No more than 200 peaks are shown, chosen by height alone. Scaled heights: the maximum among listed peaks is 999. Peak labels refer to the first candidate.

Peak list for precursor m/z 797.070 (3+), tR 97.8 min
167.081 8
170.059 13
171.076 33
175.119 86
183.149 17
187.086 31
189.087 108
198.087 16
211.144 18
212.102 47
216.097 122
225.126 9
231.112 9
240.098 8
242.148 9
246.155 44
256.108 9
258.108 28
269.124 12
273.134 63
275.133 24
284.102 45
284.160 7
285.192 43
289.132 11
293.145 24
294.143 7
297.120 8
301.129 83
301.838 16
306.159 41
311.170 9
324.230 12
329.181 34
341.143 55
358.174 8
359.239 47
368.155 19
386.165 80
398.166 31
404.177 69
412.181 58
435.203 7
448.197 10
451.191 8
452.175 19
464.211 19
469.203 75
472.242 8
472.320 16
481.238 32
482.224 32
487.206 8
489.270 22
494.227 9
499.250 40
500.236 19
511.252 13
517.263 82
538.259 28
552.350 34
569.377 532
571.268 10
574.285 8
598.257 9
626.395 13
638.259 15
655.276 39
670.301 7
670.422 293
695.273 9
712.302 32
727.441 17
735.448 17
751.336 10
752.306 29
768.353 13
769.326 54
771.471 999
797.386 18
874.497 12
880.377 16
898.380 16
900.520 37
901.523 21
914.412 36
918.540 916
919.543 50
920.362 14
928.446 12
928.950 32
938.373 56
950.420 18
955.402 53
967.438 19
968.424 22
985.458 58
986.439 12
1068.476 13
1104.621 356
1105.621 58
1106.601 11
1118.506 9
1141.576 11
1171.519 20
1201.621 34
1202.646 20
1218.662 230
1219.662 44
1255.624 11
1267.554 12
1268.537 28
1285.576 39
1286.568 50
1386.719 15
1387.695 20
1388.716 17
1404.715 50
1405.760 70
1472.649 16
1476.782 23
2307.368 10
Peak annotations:
175.119 → y1
246.155 → y2
359.239 → y3
472.320 → y4
569.377 → y5
285.192 → y5(2+)
670.422 → y6
771.471 → y7
918.540 → y8
1104.621 → y9
1218.662 → y10
189.087 → b2
404.177 → b4
517.263 → b5
574.285 → b6
914.412 → b9
985.458 → b10
1285.576 → b12
552.350 → y5-NH3
900.520 → y8-H2O
1386.719 → y11-H2O
171.076 → b2-H2O
258.108 → b3-H2O
386.165 → b4-H2O
499.250 → b5-H2O
500.236 → b5-NH3
768.353 → b8-NH3
967.438 → b10-H2O
968.424 → b10-NH3
489.270 → a5
183.149 → internal PI-CO
198.087 → internal SQ-H2O
211.144 → internal PI
212.102 → internal PN
216.097 → internal SQ
242.148 → internal QL
269.124 → internal GPN
273.134 → internal WN-CO
301.129 → internal WN
311.170 → internal SQL-H2O
324.230 → internal PIL
329.181 → internal SQL
341.143 → internal PNE
398.166 → internal GPNE
412.181 → internal PNEA
435.203 → internal WFT
448.197 → internal NWF
487.206 → internal WNW
598.257 → internal PNEAW
712.302 → internal PNEAWN
901.523 → y8-H2O M+1
919.543 → y8 M+1
1105.621 → y9 M+1
1219.662 → y10 M+1
Candidates: {"STSQLGPNEAWNWFTTPILAR": "99%"}
PTMs: none; Matched intensity: 78%; Bonds covered: 16 of 20; Precursor neutral mass: 2388.188 Da; Order not shown by the fragments: S1-T2, S3-Q4, P7-E9

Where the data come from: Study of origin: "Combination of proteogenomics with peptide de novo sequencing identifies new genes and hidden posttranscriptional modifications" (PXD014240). The material is from Sordaria macrospora. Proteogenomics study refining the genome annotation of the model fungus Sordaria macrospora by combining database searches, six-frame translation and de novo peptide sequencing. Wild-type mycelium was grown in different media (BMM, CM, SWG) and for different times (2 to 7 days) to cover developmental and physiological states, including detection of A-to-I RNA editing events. Sample details: strain: R19027 (wild type); genotype: wild type; genome: PRJNA391581; material: mycelium; time: 7 days; medium: BMM liquid medium; method: trypsin digestion, pH 8. Peptides were produced with trypsin as the protease.